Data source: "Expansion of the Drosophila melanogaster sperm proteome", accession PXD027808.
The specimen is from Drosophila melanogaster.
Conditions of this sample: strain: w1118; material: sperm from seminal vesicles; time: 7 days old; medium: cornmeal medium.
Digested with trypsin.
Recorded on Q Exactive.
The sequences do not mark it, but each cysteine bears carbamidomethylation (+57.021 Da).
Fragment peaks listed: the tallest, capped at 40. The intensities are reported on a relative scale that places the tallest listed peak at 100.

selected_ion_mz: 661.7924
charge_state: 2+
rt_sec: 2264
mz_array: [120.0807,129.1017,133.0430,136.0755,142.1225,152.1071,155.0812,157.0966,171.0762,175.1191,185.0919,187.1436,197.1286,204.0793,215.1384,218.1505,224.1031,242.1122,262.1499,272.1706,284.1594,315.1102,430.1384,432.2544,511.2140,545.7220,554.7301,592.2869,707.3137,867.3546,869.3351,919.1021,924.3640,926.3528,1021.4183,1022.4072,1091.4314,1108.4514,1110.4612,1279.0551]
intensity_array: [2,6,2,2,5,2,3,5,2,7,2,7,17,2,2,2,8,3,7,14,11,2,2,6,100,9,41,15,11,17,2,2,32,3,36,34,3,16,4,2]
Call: LTSPGCDCGISR (near certain)
Theoretical neutral mass: 1321.5755 Da; Matched intensity: 81%; Bonds covered: 9 of 11; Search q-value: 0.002; Protein match: PFTAIRE-interacting factor 1B (Pif1B, Q8WTI7); Residues: 478-489; Organism: Drosophila melanogaster; Order not fixed by the main ion series: L1-T2, G9-I10
What each peak is: {"133.0430": "imm C(cam)", "155.0812": "int(PG)", "157.0966": "int(SP-CO)", "175.1191": "y(1)+", "185.0919": "int(SP)", "187.1436": "a(2)+", "197.1286": "b(2)-H2O+", "215.1384": "b(2)+", "224.1031": "int(SPG-H2O)", "242.1122": "int(SPG)", "262.1499": "y(2)+", "284.1594": "b(3)-H2O+", "315.1102": "int(PGC)", "430.1384": "int(PGCD)", "432.2544": "y(4)+", "511.2140": "y(9)++", "545.7220": "y(10)-H2O++", "554.7301": "y(10)++", "592.2869": "y(5)+", "707.3137": "y(6)+", "867.3546": "y(7)+", "924.3640": "y(8)+", "1021.4183": "y(9)+", "1091.4314": "y(10)-NH3+", "1108.4514": "y(10)+"}